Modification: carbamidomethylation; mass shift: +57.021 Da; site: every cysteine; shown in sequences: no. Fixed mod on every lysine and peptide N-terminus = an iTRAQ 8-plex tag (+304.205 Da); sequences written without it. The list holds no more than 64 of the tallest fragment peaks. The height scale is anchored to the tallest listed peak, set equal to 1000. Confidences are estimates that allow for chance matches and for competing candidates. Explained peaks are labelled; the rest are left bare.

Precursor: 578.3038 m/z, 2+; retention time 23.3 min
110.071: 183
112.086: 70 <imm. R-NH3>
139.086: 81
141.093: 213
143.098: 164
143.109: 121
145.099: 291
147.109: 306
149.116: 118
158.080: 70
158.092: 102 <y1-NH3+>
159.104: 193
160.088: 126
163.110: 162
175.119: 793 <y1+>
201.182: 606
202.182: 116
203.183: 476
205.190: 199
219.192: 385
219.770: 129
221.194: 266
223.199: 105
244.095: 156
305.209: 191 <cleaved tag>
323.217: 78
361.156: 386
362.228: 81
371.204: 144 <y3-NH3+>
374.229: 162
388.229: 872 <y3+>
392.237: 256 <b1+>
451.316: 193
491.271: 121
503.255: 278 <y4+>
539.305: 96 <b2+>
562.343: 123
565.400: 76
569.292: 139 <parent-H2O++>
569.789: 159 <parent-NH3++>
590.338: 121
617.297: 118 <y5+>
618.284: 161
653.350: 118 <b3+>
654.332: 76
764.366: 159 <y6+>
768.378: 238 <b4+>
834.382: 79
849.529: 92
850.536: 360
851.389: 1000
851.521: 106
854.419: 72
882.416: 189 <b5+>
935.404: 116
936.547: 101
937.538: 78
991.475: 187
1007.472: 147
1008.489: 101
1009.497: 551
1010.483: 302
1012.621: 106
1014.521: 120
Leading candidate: SFNDNVR
Estimated confidence: 0.99
Also possible: none
Mods: only the fixed ones | Mass error: -4.9 ppm | Share of listed intensity explained: 29% | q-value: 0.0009 | Specificity: one end was not made by the enzyme | Residues the ladder does not order: none

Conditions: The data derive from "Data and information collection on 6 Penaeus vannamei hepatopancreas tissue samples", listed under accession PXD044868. The sample is from Penaeus vannamei. Sample details: material: hepatopancreas; treatment: white spot syndrome virus infection; time: 12 h post infection. The protease used was trypsin. Acquired on Q Exactive HF.